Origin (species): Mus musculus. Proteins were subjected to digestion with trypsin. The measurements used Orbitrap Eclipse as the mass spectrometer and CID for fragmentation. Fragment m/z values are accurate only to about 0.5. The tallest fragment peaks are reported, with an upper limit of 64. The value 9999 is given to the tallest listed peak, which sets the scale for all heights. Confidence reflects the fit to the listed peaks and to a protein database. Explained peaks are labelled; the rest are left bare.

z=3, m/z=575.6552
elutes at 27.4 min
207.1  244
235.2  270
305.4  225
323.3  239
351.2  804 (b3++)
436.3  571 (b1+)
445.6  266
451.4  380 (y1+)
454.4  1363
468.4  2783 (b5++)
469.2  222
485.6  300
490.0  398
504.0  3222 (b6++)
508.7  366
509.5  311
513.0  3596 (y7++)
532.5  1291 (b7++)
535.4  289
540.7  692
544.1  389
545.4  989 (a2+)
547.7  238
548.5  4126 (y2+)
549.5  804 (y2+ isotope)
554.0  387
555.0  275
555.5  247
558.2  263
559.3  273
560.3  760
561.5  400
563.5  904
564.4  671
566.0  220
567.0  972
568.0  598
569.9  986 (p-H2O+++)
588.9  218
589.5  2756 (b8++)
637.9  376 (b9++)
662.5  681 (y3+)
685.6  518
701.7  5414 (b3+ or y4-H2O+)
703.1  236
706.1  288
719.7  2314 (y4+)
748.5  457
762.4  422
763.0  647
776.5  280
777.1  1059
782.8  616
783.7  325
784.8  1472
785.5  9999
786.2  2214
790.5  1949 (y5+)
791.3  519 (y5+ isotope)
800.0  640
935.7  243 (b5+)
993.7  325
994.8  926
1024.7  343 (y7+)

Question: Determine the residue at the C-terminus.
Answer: Lysine [K].

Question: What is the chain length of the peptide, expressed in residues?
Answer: A total of 10 residues.

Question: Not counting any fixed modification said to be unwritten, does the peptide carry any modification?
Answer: Yes. On the peptide: a TMTpro tag on the N-terminus and a TMTpro tag on K10.

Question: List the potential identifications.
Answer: [TMTpro]-MHQPHAGNPK[TMTpro]
Match probability: 99%
Lower-ranked matches: none